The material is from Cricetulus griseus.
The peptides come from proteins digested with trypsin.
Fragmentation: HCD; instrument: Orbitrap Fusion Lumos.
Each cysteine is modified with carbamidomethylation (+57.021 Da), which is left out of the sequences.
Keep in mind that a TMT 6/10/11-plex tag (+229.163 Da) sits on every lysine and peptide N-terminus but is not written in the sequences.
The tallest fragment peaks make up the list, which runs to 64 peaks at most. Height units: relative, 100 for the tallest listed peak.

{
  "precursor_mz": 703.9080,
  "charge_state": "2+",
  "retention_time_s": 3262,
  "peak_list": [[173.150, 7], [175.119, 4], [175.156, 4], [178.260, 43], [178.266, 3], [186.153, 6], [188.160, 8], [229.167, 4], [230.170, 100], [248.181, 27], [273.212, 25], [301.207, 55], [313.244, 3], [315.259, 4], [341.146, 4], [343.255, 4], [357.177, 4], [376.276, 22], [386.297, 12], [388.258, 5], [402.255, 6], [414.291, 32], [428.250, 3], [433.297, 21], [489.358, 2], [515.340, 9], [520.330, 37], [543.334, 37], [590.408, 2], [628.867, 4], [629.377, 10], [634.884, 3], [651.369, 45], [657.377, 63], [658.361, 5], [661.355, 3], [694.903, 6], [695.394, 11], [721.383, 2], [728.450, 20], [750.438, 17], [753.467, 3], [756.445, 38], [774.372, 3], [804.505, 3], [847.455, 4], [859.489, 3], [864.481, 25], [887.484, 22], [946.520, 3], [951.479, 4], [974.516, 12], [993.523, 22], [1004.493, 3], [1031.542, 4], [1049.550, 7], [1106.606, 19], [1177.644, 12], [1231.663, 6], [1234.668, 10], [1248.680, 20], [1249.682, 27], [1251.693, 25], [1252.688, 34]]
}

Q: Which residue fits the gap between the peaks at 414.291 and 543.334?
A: The separation is 129.043, consistent with glutamate (E) at residue mass 129.043.

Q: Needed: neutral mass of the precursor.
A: Neutral mass = 2 × (m/z − 1.00728) = 1405.801 Da.

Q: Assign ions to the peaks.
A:
376.276	y1
433.297	y2
520.330	y3
651.369	y4
750.438	y5
864.481	y6
993.523	y7
1106.606	y8
301.207	b1
414.291	b2
543.334	b3
657.377	b4
756.445	b5
887.484	b6
974.516	b7
1031.542	b8
847.455	y6-NH3
273.212	a1
386.297	a2
515.340	a3
629.377	a4
728.450	a5
859.489	a6
946.520	a7
694.903	prec-H2O^2+
695.394	prec-NH3^2+
357.177	LEN internal
230.170	whole tag

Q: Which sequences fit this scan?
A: ALENVMSGK (99%)

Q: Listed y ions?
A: y1, y2, y3, y4, y5, y6, y7 and y8.

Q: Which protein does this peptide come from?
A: NADH dehydrogenase [ubiquinone] 1 alpha subcomplex subunit 2 (Ndufa2, G3I592), residues 90 to 98.

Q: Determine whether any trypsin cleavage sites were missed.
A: Missed cleavages: none.